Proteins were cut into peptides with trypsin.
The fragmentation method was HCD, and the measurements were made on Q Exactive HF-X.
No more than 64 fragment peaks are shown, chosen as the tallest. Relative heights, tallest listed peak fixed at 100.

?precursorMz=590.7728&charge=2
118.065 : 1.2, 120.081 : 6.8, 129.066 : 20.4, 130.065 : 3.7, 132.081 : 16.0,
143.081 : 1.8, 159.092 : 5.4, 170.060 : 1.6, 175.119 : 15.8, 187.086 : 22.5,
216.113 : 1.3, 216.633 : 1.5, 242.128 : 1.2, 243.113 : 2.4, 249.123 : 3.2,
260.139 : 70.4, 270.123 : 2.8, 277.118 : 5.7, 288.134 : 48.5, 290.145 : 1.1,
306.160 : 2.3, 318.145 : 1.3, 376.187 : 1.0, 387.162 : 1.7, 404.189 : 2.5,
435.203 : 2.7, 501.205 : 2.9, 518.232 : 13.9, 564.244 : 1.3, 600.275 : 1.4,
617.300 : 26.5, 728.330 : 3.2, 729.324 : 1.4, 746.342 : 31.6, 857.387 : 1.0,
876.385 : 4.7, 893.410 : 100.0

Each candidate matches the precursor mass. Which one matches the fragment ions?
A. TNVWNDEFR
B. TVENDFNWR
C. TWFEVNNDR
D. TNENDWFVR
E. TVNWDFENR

Option C, TWFEVNNDR. b and y ions matched to peaks: 1 for A, 1 for B, 10 for C, 1 for D and 1 for E.

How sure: 0.99
Ion assignments: 175.119 -> y1; 290.145 -> y2; 404.189 -> y3; 518.232 -> y4; 617.300 -> y5; 746.342 -> y6; 893.410 -> y7; 288.134 -> b2; 435.203 -> b3; 564.244 -> b4; 387.162 -> y3-NH3; 501.205 -> y4-NH3; 600.275 -> y5-NH3; 728.330 -> y6-H2O; 876.385 -> y7-NH3; 270.123 -> b2-H2O; 260.139 -> a2; 249.123 -> FE-CO internal; 277.118 -> FE internal; 376.187 -> FEV internal; 120.081 -> immonium F; 159.092 -> immonium W